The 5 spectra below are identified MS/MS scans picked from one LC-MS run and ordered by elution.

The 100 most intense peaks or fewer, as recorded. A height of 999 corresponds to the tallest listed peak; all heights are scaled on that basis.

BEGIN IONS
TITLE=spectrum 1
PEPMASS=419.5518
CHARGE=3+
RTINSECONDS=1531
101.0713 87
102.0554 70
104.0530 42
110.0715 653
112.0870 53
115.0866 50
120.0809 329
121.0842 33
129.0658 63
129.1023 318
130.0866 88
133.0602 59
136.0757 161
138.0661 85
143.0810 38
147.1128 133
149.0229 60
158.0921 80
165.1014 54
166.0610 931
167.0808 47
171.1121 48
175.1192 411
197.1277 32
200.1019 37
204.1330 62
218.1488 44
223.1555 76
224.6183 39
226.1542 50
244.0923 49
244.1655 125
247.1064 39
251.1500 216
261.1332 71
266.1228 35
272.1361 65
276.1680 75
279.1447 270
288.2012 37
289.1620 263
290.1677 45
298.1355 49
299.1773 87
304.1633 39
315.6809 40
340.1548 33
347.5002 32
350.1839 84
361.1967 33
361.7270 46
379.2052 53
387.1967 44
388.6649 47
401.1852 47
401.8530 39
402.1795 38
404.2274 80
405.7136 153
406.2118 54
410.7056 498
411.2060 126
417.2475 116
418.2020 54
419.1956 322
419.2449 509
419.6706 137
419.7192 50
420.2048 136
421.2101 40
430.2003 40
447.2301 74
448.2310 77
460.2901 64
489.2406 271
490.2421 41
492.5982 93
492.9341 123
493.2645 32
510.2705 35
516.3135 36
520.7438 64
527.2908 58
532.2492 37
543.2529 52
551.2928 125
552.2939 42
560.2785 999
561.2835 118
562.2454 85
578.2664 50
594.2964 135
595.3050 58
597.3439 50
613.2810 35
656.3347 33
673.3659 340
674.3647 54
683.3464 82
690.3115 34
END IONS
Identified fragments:
| m/z | ion |
|---|---|
| 110.0715 | Imm-H |
| 129.1023 | y1-H2O |
| 147.1128 | y1 |
| 551.2928 | y10-H2O^2 |
| 417.2475 | y4 |
| 130.0866 | y1-NH3 |
| 101.0713 | Imm-Q |
| 448.2310 | b4-H2O |
| 379.2052 | b3 |
| 298.1355 | b5-H2O^2 |
| 218.1488 | y2 |
| 104.0530 | Imm-M |
| 224.6183 | b4-H2O^2 |
| 516.3135 | y5 |
| 266.1228 | b2 |
| 613.2810 | b5 |
| 361.1967 | b3-H2O |
Call: HQISM(ox)QVAQAK, probability 0.90

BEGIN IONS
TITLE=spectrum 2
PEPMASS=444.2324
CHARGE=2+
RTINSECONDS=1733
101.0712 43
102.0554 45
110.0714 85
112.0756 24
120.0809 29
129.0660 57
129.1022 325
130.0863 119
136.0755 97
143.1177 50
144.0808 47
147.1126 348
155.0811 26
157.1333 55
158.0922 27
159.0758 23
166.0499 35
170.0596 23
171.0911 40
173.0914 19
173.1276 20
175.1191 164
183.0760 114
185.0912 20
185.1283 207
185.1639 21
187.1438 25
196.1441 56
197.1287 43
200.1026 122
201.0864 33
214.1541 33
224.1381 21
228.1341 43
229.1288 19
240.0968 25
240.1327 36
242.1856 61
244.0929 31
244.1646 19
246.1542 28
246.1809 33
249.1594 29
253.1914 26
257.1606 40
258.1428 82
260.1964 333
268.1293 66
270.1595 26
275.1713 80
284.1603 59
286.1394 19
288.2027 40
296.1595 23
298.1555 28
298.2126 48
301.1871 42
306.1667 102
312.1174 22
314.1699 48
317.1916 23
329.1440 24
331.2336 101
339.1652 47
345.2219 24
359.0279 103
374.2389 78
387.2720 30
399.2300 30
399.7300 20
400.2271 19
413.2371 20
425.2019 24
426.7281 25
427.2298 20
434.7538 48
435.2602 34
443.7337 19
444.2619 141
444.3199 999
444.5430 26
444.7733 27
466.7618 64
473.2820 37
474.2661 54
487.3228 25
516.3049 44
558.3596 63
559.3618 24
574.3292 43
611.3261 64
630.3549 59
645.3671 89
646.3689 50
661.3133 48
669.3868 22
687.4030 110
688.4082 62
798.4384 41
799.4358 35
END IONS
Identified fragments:
| m/z | ion |
|---|---|
| 175.1191 | y1 |
| 630.3549 | y5 |
| 102.0554 | a1 |
| 101.0712 | Imm-Q |
| 288.2027 | y2 |
| 387.2720 | y3 |
| 158.0922 | y1-NH3 |
| 240.0968 | b2-H2O |
Call: EQNEVIR, probability 0.90

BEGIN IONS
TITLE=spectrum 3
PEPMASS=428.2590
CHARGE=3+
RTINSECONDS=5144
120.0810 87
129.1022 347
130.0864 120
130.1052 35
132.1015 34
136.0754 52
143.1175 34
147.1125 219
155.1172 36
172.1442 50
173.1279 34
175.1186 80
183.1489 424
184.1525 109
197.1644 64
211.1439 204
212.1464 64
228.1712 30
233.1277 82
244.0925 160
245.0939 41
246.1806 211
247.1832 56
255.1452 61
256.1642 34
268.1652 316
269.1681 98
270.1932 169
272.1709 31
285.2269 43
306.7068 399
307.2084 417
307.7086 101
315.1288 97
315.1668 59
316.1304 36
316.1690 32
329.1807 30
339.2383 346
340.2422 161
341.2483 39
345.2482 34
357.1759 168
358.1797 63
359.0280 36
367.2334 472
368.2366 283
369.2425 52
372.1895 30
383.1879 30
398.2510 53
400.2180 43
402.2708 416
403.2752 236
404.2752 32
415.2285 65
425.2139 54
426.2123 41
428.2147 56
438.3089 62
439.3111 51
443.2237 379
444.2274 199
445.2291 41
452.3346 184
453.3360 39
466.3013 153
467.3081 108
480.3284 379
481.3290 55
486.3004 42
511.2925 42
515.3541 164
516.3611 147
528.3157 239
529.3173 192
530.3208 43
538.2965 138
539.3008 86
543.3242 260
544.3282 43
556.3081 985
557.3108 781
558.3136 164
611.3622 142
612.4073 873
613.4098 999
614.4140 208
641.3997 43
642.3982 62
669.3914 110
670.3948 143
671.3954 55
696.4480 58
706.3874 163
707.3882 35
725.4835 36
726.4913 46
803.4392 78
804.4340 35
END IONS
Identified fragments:
| m/z | ion |
|---|---|
| 480.3284 | b4 |
| 543.3242 | y5 |
| 452.3346 | a4 |
| 270.1932 | b2 |
| 706.3874 | y6 |
| 175.1186 | y1 |
| 803.4392 | y7 |
| 255.1452 | y2-NH3 |
| 481.3290 | b4 isotope |
| 136.0754 | Imm-Y |
| 544.3282 | y5 isotope |
| 486.3004 | y4 |
| 453.3360 | a4 isotope |
| 707.3882 | y6 isotope |
| 272.1709 | y2 |
Call: RLPIPYGTLPR, probability 0.90
Further peaks fit a co-eluting peptide: KADGALLPIGVVK/3 at m/z 427.60, with y1 147.1125, y2 246.1806, b3 315.1668, y3 345.2482, b4 372.1895, y4 402.2708, b5 443.2237, y5 515.3541, b6 556.3081, y6 612.4073, b7 669.3914

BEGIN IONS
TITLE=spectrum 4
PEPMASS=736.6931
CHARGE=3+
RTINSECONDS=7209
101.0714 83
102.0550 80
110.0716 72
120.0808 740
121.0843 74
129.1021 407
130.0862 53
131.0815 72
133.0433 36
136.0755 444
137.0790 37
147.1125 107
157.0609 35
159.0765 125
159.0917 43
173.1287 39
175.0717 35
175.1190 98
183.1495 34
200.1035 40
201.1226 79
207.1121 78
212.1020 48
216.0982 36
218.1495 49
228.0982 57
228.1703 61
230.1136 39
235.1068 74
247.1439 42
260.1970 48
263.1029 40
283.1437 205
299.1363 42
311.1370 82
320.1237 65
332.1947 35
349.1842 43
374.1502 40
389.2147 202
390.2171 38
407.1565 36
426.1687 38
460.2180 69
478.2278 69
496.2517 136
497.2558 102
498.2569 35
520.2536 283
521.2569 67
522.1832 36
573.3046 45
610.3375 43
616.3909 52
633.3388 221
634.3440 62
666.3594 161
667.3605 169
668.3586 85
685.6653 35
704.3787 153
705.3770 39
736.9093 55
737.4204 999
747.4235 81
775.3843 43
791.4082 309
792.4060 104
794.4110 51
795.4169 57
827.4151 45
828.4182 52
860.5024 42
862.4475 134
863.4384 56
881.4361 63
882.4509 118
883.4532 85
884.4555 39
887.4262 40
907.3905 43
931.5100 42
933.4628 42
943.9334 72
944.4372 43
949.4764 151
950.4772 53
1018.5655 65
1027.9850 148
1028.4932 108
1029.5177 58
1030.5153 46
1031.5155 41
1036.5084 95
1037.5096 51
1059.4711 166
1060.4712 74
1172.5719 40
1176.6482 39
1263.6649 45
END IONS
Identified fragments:
| m/z | ion |
|---|---|
| 120.0808 | Imm-F |
| 136.0755 | Imm-Y |
| 129.1021 | y1-H2O |
| 283.1437 | a2 |
| 949.4764 | y19^2 |
| 147.1125 | y1 |
| 311.1370 | b2 |
| 747.4235 | y7 |
| 121.0843 | Imm-F isotope |
| 1018.5655 | y10 |
| 320.1237 | internal FGD |
| 228.1703 | y2-H2O |
| 130.0862 | y1-NH3 |
| 212.1020 | internal ASA-H2O |
| 1263.6649 | y13 |
| 860.5024 | y8 |
| 374.1502 | internal MGNA |
| 1176.6482 | y12 |
| 230.1136 | internal ASA |
| 426.1687 | b3 |
| 137.0790 | Imm-Y isotope |
| 407.1565 | internal DSFG |
Call: YFDSFGDLSSASAIMGNAKVK, probability 0.90

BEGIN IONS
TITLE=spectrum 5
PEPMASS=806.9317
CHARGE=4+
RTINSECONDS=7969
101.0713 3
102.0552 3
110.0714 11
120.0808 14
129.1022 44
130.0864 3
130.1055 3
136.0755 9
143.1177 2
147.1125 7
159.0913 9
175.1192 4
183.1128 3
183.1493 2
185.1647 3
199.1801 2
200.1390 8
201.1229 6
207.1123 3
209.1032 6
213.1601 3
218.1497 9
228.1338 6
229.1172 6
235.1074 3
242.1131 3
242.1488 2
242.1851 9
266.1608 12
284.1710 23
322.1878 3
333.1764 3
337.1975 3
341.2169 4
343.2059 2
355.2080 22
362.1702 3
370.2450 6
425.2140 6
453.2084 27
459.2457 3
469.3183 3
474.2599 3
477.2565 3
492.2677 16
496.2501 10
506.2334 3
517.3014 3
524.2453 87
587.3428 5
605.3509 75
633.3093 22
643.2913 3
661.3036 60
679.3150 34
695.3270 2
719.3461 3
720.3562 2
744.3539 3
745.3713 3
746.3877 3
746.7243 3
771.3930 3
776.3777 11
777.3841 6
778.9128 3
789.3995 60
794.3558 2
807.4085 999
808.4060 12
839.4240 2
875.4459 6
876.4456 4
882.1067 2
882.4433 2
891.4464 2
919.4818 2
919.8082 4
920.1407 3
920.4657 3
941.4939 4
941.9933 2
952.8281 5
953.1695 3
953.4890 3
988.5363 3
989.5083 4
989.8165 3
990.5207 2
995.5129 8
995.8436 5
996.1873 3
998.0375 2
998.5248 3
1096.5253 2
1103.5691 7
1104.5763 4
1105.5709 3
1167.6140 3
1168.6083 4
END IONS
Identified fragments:
| m/z | ion |
|---|---|
| 129.1022 | y1-H2O |
| 776.3777 | y8 |
| 242.1851 | b2 |
| 159.0913 | Imm-W |
| 218.1497 | y2 |
| 200.1390 | y2-H2O |
| 147.1125 | y1 |
| 1103.5691 | y11 |
| 875.4459 | y9 |
| 201.1229 | y2-NH3 |
| 777.3841 | y8 isotope |
| 370.2450 | b3 |
| 919.8082 | y25^3 isotope |
| 876.4456 | y9 isotope |
| 1104.5763 | y11 isotope |
| 920.1407 | y25^3 2nd isotope |
| 130.0864 | y1-NH3 |
| 746.3877 | b19^3 |
| 101.0713 | Imm-Q |
| 1105.5709 | y11 2nd isotope |
| 517.3014 | y5 |
| 333.1764 | y3 |
| 130.1055 | y1-H2O isotope |
| 469.3183 | b4 |
| 988.5363 | y10 |
| 746.7243 | b19^3 isotope |
| 998.5248 | b9 |
| 102.0552 | Imm-E |
| 719.3461 | y7 |
| 919.4818 | y25^3 |
| 720.3562 | y7 isotope |
| 891.4464 | b15^2 |
Call: LKQVLQAGC(cam)SRPWQEVLKDLVGSDALDAK, probability 0.90

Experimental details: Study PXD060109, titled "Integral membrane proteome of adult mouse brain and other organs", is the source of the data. The sample was sourced from Mus musculus. Label-free quantitative proteomics of integral membrane fractions from brain and other organs of adult wild-type mice, used to compare the abundance of calcium transport systems (PMCA, NCX, SERCA) across tissues. There is one run per tissue. Recorded for this sample: genotype: wild type; material: lung; extract: integral membrane fraction (carbonate-extracted); time: adult. Enzyme: trypsin.